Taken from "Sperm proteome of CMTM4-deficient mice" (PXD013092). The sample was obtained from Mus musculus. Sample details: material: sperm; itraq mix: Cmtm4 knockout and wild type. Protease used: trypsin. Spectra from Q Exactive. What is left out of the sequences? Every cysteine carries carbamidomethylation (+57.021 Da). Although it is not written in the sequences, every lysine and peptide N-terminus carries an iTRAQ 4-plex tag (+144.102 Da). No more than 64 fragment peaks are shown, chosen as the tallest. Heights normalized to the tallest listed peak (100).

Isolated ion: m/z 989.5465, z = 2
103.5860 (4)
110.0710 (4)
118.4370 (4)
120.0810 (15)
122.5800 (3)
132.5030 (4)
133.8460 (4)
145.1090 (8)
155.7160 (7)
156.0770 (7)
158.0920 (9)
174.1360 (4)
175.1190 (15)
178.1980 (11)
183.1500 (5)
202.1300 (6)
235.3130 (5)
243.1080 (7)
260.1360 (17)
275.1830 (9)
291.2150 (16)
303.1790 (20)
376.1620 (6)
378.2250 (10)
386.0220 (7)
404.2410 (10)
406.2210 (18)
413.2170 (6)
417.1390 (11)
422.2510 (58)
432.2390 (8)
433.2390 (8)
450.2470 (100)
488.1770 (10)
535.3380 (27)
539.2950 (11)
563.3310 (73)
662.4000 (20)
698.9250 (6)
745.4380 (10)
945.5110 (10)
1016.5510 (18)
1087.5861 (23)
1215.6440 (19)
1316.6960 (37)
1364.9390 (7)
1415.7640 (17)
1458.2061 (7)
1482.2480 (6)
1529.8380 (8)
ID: GTFLVTQAAAQALVSSGGR, confident
Mods: only the fixed ones | Formula: C83[13C]3H144N25[15N]O27 | Error: +1.0 ppm | Explained intensity: 69% | Source protein: (3R)-3-hydroxyacyl-CoA dehydrogenase (Hsd17b8, P50171) | Residues: 128-146 | Organism: Mus musculus | Neutral mass: 1977.078 Da
Peak annotations: b3 450.2470, b4 563.3310, a3 422.2510, y14 1316.6960, a4 535.3380, y12 1087.5861, b2 303.1790, b5 662.4000, y13 1215.6440, y11 1016.5510, y15 1415.7640, immonium F 120.0810, y1 175.1190, y10 945.5110, b6-H2O 745.4380, y1-NH3 158.0920, a2 275.1830, b3-H2O 432.2390, intact tag 145.1090, b1 202.1300, a1 174.1360